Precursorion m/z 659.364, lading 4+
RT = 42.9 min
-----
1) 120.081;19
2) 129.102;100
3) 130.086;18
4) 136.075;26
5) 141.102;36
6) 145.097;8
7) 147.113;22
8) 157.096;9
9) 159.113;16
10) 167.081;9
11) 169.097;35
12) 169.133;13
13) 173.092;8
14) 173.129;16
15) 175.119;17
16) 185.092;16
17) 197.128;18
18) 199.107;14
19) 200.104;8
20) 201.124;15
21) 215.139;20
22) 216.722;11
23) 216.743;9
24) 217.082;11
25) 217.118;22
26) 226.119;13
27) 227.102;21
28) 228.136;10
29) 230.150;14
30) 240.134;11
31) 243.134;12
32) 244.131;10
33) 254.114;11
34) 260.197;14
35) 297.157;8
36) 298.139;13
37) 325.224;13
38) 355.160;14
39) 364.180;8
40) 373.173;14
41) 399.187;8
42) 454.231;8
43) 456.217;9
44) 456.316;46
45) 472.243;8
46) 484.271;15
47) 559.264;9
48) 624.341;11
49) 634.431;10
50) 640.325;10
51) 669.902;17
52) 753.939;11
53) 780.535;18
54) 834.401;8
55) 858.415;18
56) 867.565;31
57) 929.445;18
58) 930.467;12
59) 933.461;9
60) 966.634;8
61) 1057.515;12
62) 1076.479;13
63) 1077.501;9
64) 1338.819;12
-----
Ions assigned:
- 147.113: y(1)
- 260.197: y(2)
- 456.316: y(4)
- 780.535: y(7)
- 867.565: y(8)
- 966.634: y(9)
- 669.902: y(13) 2+
- 753.939: y(15) 2+
- 230.150: b(2)
- 858.415: b(8)
- 929.445: b(9)
- 1057.515: b(11)
- 129.102: y(1)-H2O
- 130.086: y(1)-NH3
- 200.104: internal AAG
- 226.119: internal GAP
- 240.134: internal APA
- 297.157: internal AGAP
- 298.139: internal PEA
- 325.224: internal PVK
- 373.173: internal TEAA
- 399.187: internal TPEA
- 472.243: internal PSSTV
- 634.431: internal PVKPVL
Best match: KTPEATTEAAGAPAPSSTVSPVKPVLK
Estimated probability: 0.90
Competing matches: none close
Chemical formula: C116H196N30O39 | Calculated monoisotopic mass: 2633.4276 Da | Intensity explained: 45% | Cleavages seen: 12 of 26 | Precursor neutral mass: 2633.427 Da | Order not shown by the fragments: K1-T2, P3-E8, A10-G11, P13-A14, P15-T18, P21-K23, P24-V25

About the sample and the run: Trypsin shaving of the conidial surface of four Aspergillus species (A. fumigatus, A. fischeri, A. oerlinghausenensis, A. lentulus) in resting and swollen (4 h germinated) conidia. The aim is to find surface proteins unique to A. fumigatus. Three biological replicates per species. Digestion protease: trypsin. The instrument in this experiment was Q Exactive HF.